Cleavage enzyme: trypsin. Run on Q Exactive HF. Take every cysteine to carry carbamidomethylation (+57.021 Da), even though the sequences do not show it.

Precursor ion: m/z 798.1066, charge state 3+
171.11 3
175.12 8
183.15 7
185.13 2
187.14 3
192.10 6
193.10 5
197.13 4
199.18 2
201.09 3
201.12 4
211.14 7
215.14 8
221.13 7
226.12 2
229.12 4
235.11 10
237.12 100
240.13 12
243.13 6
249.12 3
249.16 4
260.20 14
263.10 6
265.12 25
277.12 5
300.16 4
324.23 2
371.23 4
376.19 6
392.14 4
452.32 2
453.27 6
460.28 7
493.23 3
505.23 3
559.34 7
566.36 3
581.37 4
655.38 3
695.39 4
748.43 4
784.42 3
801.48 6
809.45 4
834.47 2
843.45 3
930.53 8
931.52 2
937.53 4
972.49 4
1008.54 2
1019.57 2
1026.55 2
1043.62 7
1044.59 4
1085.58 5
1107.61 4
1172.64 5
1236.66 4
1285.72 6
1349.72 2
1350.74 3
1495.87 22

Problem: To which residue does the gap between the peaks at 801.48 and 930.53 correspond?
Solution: Observed difference: 129.05. Matching residue: glutamate (E). Residue mass: 129.04.

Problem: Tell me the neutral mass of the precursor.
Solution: M = (m/z − 1.00728) × 3 = 2391.298 Da.

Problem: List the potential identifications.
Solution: TYLDFEKPILELENKVAELK, 0.99

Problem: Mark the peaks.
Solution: 237.12 [a2] | 265.12 [b2] | 1495.87 [y13] | 260.20 [y2] | 235.11 [int(DF-CO)] | 930.53 [y8] | 215.14 [int(LE-CO)] | 1043.62 [y9] | 460.28 [y4] | 183.15 [int(PI-CO)] | 559.34 [y5] | 211.14 [int(PI)] | 801.48 [y7] | 263.10 [int(DF)] | 376.19 [int(LDF)] | 453.27 [int(PILE)] | 243.13 [int(LE)] | 1285.72 [y11] | 1172.64 [y10] | 277.12 [int(FE)] | 371.23 [y3-H2O] | 392.14 [int(DFE)] | 748.43 [y13^2] | 201.12 [int(LD-CO)] | 229.12 [int(LD)] | 300.16 [int(VAE)] | 249.12 [int(FE-CO)] | 201.09 [int(AE)] | 505.23 [int(LDFE)] | 493.23 [b4] | 171.11 [int(VA)] | 566.36 [int(PILEL)] | 452.32 [int(KPIL)] | 1349.72 [b11]

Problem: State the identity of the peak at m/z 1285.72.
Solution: Ion: y11. m/z: 1285.72. Corresponds to the last 11 residues (LELENKVAELK), charge 1+.

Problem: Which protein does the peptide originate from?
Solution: Acetyl-coenzyme A carboxylase carboxyl transferase subunit alpha (accA, A0A1I7NRY4, Hyphomicrobium facile), residues 9 to 28.

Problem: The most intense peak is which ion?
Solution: m/z 237.12 represents a2, namely the first 2 residues (TY), charge 1+, minus CO.

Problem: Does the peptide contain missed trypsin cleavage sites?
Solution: missed=1; after K15.